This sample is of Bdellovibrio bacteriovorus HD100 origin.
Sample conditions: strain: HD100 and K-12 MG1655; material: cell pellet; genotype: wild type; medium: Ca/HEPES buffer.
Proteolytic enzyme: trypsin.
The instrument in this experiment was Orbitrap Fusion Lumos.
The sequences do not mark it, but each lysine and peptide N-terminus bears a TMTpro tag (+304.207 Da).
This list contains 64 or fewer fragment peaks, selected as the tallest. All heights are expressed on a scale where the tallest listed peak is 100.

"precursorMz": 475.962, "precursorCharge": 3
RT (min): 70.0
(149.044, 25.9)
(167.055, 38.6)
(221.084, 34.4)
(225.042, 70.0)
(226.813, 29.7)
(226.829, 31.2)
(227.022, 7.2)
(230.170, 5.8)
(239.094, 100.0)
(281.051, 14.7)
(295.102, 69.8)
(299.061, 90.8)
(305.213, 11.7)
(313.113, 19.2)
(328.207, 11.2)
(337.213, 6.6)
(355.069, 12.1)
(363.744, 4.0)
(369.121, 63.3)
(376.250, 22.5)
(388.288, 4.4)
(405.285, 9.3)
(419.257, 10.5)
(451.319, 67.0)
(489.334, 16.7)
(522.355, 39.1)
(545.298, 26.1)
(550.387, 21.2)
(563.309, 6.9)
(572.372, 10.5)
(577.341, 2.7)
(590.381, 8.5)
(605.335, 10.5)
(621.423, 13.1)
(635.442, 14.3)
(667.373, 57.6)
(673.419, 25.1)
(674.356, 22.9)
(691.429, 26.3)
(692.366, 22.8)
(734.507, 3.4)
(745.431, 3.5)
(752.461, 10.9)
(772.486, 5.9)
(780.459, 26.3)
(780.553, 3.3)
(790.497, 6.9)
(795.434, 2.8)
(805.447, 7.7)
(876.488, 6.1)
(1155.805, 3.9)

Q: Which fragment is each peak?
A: 451.32 (y_1+); 674.36 (b_3-H2O+); 692.37 (b_3+); 550.39 (y_2+); 621.42 (y_3+); 305.21 (cleaved tag); 605.34 (b_2+); 419.26 (b_1+); 805.45 (b_4+); 876.49 (b_5+); 734.51 (y_4+); 577.34 (a_2+)

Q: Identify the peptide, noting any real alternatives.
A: NWSLAVK
ID confidence: 0.99

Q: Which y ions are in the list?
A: y1, y2, y3 and y4.

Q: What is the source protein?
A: Chromosome partitioning protein parA (parA, Q6MND2), residues 162 to 168.

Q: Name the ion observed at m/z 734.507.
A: The m/z 734.507 peak is y_4+, meaning the last 4 residues (LAVK), charge 1+.

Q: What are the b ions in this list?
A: b1, b2, b3, b4 and b5.